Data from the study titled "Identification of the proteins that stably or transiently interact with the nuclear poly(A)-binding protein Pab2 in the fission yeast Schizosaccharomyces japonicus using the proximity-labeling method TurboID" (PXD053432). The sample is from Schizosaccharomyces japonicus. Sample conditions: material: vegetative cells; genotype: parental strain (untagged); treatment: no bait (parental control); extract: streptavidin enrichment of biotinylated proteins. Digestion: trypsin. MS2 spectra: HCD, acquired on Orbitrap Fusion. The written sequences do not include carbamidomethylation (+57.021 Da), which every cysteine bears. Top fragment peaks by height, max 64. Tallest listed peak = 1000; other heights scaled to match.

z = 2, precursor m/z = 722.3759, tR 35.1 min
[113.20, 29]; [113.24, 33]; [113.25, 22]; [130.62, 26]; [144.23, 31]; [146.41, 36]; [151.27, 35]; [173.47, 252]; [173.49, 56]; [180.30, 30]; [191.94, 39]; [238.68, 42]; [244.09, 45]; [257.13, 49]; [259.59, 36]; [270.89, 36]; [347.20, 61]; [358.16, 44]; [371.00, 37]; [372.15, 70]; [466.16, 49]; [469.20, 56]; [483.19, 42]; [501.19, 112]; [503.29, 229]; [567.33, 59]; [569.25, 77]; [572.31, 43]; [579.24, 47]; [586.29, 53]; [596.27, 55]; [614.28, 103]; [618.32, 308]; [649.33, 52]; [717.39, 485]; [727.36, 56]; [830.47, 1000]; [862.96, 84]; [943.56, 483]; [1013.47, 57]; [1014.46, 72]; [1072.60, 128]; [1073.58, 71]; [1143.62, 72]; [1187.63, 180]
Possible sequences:
* AGQDEIIVDGVATR (confidence 99%)
Modifications: none; Molecular formula: C60H102N18O23; Calculated monoisotopic mass: 1442.7365 Da; Intensity explained: 70%; From protein: Eukaryotic translation initiation factor 3 subunit C (tif303, B6K8A3); Protein positions: 286-299; Protein's organism: Schizosaccharomyces japonicus
Peak identities:
m/z 244.09: QD internal
m/z 257.13: b3
m/z 347.20: y3
m/z 358.16: DEI internal
m/z 372.15: b4
m/z 483.19: b5-H2O
m/z 501.19: b5
m/z 503.29: y5
m/z 596.27: b6-H2O
m/z 614.28: b6
m/z 618.32: y6
m/z 649.33: y12-H2O²⁺
m/z 717.39: y7
m/z 727.36: b7
m/z 830.47: y8
m/z 943.56: y9
m/z 1072.60: y10
m/z 1187.63: y11